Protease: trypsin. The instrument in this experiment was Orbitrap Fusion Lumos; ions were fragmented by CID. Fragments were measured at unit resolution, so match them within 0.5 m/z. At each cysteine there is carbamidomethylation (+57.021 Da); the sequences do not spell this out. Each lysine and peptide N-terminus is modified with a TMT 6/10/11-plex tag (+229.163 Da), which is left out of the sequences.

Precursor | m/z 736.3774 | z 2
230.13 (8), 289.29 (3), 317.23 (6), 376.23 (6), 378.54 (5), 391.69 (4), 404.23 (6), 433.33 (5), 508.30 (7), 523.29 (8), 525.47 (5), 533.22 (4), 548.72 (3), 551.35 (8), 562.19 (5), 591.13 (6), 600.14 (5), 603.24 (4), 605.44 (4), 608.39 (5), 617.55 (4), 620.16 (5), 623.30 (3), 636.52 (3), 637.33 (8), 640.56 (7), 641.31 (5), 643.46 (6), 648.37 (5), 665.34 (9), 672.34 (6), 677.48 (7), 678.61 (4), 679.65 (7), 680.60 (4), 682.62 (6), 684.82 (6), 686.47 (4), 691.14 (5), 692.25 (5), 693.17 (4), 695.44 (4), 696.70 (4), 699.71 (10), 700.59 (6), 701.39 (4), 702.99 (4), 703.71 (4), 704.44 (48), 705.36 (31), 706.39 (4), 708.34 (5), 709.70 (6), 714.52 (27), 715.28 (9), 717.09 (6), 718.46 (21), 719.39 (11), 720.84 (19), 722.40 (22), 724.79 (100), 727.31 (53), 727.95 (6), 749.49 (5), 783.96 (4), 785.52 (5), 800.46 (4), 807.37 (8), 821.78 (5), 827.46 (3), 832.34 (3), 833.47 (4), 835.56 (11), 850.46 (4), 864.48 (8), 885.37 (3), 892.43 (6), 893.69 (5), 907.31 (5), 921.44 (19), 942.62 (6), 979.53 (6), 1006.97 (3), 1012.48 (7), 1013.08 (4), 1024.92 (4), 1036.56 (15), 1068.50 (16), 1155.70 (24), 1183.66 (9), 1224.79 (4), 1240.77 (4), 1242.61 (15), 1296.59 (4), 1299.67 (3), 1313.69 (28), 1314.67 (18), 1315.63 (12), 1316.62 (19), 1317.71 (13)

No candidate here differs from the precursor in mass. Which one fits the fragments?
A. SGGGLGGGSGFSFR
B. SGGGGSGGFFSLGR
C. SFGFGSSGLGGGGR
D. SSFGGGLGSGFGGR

Answer: D

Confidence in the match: 99%
Fragment matches:
  864.48 y10+
  921.44 y11+
  1068.50 y12+
  1155.70 y13+
  317.23 b1+
  404.23 b2+
  551.35 b3+
  608.39 b4+
  665.34 b5+
  722.40 b6+
  835.56 b7+
  892.43 b8+
  979.53 b9+
  1036.56 b10+
  1183.66 b11+
  1240.77 b12+
  533.22 b3-H2O+
  704.44 b6-H2O+
  376.23 a2+
  523.29 a3+
  727.31 parent-H2O++